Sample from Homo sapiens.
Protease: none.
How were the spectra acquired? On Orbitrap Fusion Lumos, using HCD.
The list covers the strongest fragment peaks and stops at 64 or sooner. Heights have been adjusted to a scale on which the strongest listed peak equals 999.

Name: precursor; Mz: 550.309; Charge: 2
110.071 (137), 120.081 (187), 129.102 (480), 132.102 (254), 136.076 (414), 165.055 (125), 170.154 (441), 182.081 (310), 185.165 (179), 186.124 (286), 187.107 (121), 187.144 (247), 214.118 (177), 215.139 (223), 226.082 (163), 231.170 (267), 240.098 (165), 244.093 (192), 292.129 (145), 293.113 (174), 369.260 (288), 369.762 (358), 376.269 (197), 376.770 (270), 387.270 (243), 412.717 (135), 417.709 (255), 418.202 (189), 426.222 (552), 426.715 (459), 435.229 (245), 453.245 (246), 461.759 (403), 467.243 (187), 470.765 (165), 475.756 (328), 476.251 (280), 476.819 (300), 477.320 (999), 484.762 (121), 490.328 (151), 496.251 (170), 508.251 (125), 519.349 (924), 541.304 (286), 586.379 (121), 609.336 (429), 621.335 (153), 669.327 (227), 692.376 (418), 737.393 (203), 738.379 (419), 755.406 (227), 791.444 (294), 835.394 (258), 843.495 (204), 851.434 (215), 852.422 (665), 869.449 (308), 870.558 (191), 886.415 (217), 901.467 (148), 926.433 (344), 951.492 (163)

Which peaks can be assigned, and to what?
ion	m/z
y1 +L	132.102
y2 +V	231.170
y7	843.495
b6	755.406
b7 +N	869.449
b7++	435.229
b8++ +V	484.762
b2-NH3	240.098
b4-NH3	496.251
b5-NH3	609.336
b6-H2O	737.393
b6-NH3	738.379
b7-H2O	851.434
b7-NH3	852.422
b7-H2O++	426.222
b7-NH3++	426.715
b8-NH3	951.492
b8-H2O++	475.756
b8-NH3++	476.251
p-H2O++	541.304

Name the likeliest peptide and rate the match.
1. QQKQIENVL (99%)